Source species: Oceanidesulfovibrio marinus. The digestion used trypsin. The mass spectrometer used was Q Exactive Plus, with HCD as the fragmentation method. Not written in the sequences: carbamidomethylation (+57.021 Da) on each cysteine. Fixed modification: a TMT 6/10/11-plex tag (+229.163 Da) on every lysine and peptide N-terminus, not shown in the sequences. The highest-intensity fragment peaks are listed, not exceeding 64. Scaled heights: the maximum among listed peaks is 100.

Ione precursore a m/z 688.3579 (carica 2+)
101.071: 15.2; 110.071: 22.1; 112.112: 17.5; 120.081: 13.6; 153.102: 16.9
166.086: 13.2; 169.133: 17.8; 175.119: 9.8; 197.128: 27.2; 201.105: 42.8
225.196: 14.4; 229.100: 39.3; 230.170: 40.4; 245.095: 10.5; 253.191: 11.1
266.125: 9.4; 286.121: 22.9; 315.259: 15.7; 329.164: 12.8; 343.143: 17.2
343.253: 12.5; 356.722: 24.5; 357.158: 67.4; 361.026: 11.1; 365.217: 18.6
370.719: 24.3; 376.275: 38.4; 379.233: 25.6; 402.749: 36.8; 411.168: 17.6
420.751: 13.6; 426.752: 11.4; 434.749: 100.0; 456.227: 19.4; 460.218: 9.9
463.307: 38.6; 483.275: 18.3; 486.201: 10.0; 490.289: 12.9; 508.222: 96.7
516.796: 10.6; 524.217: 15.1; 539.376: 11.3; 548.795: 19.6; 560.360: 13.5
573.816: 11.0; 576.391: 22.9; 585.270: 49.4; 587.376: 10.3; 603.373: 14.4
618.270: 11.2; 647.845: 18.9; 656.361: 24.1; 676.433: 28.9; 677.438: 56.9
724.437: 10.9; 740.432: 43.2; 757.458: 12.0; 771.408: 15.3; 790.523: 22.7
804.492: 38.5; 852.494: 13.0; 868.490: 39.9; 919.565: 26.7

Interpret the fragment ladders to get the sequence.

Neutral precursor mass: 1374.701 Da, from m/z 688.3579 at charge 2+.

y-ion series, C-terminus onward, starting at 19.018 (water plus a proton):
y1 166.086: +147.068 = F
y 411.168: +245.082 = a mass that would fit M + N
y 508.222: +97.054 = P
How far from the last y ion to MH+? 867.49 = a stretch that the mass alone does not identify

Beginning at a proton (1.007), read the b ions from the N-terminus:
b1 343.253: +342.246 = L/I with the terminal +229.16
b2 490.289: +147.036 = M(+15.99)
b3 603.373: +113.084 = L/I
b4 740.432: +137.059 = H
b5 868.490: +128.058 = Q

These steps get as far as LM[Oxidation]LHQP{245.082}F, leaving the gaps open. L is written for L/I.

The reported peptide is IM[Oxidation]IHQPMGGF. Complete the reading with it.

245.082 Da is MGG, whose residues add up to 245.083.
Whole peptide: calculated 1374.699 Da, measured 1374.701.

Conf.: firm
Fragment ions: [(166.086, "y1"), (411.168, "y4"), (508.222, "y5"), (343.253, "b1"), (490.289, "b2"), (603.373, "b3"), (740.432, "b4"), (868.490, "b5"), (434.749, "b5(2+)"), (483.275, "b6(2+)"), (548.795, "b7(2+)"), (539.376, "b3-CH4SO"), (676.433, "b4-CH4SO"), (804.492, "b5-CH4SO"), (315.259, "a1"), (656.361, "p-CH4SO(2+)"), (286.121, "PMG internal"), (343.143, "PMGG internal"), (357.158, "QPM internal"), (101.071, "Q immonium"), (110.071, "H immonium"), (120.081, "F immonium"), (230.170, "tag ion")]